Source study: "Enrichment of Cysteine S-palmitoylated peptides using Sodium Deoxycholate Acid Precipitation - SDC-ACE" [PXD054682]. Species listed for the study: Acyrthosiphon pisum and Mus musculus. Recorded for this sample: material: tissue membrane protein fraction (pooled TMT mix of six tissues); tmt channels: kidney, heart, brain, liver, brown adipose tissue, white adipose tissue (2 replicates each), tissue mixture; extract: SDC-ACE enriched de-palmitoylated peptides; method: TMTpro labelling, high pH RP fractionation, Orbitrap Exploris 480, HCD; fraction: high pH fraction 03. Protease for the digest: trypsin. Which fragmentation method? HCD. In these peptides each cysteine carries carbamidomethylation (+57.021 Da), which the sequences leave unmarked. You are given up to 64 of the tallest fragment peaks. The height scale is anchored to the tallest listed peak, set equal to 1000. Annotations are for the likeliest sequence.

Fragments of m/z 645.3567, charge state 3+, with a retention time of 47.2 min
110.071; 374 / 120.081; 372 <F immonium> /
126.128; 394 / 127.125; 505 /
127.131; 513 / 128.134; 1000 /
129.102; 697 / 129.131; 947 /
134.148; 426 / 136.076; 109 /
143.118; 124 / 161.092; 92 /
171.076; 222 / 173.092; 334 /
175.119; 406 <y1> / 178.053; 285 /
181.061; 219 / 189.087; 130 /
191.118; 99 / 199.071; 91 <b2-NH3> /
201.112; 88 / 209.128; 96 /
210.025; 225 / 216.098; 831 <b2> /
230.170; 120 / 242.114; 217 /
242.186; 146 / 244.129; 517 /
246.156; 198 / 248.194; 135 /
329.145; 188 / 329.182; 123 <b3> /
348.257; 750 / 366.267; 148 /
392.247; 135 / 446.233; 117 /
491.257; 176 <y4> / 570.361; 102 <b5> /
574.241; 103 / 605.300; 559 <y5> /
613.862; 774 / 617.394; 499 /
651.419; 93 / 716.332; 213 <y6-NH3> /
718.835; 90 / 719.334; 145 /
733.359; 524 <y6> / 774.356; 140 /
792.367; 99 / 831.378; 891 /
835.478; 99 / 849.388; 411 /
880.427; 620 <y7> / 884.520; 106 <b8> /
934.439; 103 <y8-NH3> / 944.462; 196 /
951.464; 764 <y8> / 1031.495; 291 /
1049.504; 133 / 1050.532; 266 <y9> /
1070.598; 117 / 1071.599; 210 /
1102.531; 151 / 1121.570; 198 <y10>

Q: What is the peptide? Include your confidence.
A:
1) SQLKIDKAVAFQNSQTR	99%

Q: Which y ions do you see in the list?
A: y1, y4, y5, y6, y7, y8, y9 and y10.

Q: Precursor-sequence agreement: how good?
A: That is an error of +5.2 ppm, since the calculated m/z is 645.3533.

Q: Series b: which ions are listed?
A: b2, b3, b5 and b8.